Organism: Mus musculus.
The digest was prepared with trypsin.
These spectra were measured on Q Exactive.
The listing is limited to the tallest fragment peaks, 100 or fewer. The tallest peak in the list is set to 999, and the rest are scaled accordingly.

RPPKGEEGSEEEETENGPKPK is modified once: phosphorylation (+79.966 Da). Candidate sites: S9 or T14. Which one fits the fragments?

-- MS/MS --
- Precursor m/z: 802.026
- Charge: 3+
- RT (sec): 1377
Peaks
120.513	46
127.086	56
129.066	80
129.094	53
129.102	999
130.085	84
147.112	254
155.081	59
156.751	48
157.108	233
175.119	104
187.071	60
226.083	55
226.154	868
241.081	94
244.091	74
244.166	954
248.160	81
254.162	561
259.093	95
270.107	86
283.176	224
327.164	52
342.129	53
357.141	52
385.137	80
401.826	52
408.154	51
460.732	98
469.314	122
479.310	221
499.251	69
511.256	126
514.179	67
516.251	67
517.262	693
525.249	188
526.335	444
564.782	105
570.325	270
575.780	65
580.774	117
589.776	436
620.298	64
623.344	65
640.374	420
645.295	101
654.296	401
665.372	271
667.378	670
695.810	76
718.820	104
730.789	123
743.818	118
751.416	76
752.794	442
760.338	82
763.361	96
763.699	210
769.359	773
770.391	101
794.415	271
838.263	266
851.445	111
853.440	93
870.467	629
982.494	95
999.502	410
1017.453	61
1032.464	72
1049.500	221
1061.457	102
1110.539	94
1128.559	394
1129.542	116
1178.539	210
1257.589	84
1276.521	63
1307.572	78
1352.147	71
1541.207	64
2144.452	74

RPPKGEEGS[+79.9663]EEEETENGPKPK, modified at S9. Modification at S9 explains y8 at 870.467, y9 at 999.502 and y10 at 1128.559; modification at T14 does not.

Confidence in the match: confident
Peak identities: 129.102 [y1-H2O] | 244.166 [y2] | 226.154 [y2-H2O] | 870.467 [y8] | 254.162 [b2] | 526.335 [y5] | 589.776 [b11-H3PO4++] | 640.374 [y6] | 999.502 [y9] | 654.296 [b12-H3PO4++] | 1128.559 [y10] | 665.372 [b6] | 794.415 [b7] | 147.112 [y1] | 283.176 [PKG internal] | 1049.500 [b10-H3PO4] | 479.310 [b4] | 1178.539 [b11-H3PO4] | 525.249 [b10-H3PO4++] | 469.314 [y4] | 851.445 [b8] | 564.782 [y10++] | 718.820 [b13-H3PO4++] | 460.732 [b9-H3PO4++] | 982.494 [y9-NH3] | 259.093 [EE internal] | 241.081 [EE-H2O internal] | 1110.539 [y10-H2O] | 853.440 [y8-NH3] | 1257.589 [y11] | 130.085 [y1-NH3] | 1307.572 [b12-H3PO4] | 751.416 [y7-H2O] | 244.091 [EN internal] | 623.344 [y6-NH3] | 620.298 [y11-H2O++] | 1276.521 [b11] | 187.071 [GE internal] | 155.081 [GP internal] | 127.086 [GP-CO internal] | 226.083 [EN-H2O internal]